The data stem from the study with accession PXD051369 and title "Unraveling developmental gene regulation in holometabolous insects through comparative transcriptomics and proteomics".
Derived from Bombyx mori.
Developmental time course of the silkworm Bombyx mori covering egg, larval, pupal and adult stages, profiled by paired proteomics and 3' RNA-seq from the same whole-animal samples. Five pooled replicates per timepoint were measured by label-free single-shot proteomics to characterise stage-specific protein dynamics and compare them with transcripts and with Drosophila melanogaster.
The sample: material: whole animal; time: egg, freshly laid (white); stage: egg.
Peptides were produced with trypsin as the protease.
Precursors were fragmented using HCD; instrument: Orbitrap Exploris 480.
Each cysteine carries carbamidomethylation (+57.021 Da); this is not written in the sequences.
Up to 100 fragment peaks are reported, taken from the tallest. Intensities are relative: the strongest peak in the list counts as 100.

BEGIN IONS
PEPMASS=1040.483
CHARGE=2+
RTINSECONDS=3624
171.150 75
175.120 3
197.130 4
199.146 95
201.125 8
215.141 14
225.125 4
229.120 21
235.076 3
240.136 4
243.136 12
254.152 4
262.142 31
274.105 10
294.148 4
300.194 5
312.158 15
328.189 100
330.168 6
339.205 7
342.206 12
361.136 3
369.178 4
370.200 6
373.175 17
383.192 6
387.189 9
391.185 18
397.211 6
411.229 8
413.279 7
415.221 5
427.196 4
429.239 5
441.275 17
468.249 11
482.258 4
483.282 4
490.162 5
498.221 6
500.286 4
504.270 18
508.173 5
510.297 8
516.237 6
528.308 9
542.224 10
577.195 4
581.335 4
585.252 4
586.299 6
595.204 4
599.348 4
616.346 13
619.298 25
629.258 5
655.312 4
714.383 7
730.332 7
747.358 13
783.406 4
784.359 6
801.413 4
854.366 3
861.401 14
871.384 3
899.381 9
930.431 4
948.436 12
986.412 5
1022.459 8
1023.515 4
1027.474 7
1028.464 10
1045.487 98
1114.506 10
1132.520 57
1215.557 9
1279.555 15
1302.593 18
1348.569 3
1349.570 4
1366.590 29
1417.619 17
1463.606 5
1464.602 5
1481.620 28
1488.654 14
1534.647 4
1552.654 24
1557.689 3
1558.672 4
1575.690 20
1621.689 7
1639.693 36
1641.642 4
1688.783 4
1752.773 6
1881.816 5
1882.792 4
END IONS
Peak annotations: a_2 = 171.150, b_2 = 199.146, internal LS = 201.125, internal EL-CO = 215.141, internal EL-H2O = 225.125, internal VE = 229.120, internal SM[+15.9949] = 235.076, internal EL = 243.136, y_2 = 262.142, internal SAD = 274.105, a_3 = 300.194, internal ELS-H2O = 312.158, b_3 = 328.189, internal ELS = 330.168, internal VEL = 342.206, internal SADS = 361.136, y_3-H2O = 373.175, internal LSAD = 387.189, y_3 = 391.185, a_4 = 413.279, internal PSNQ = 427.196, internal VELS = 429.239, b_4 = 441.275, y_4 = 504.270, b_5-H2O = 510.297, b_5 = 528.308, internal PSNQD = 542.224, b_6-H2O = 581.335, b_6 = 599.348, y_5 = 619.298, internal PSNQDL = 655.312, y_6-NH3 = 730.332, y_6 = 747.358, b_8 = 801.413, y_7 = 861.401, b_9-H2O = 930.431, b_9 = 948.436, y_9-H2O = 1027.474, y_9-NH3 = 1028.464, y_9 = 1045.487, b_11 = 1132.520, y_11-CH4SO = 1215.557, y_11 = 1279.555, y_12-CH4SO = 1302.593, y_12-H2O = 1348.569, y_12-NH3 = 1349.570, y_12 = 1366.590, y_13-CH4SO = 1417.619, y_13-H2O = 1463.606, y_13-NH3 = 1464.602, y_13 = 1481.620, y_14-CH4SO = 1488.654, y_14-H2O = 1534.647, y_14 = 1552.654, b_15-H2O = 1558.672, y_15-CH4SO = 1575.690, y_15-H2O = 1621.689, y_15 = 1639.693, y_16-CH4SO = 1688.783, y_16 = 1752.773, y_17 = 1881.816
Peptide: VVELSADSM[+15.9949]SPSNQDLEDK
P(correct): 99%
Also possible: nothing close
Modifications: oxidation on M9
Elemental formula: C84H138N22O37S
Intensity explained: 83%
Order not shown by the fragments: D18-K19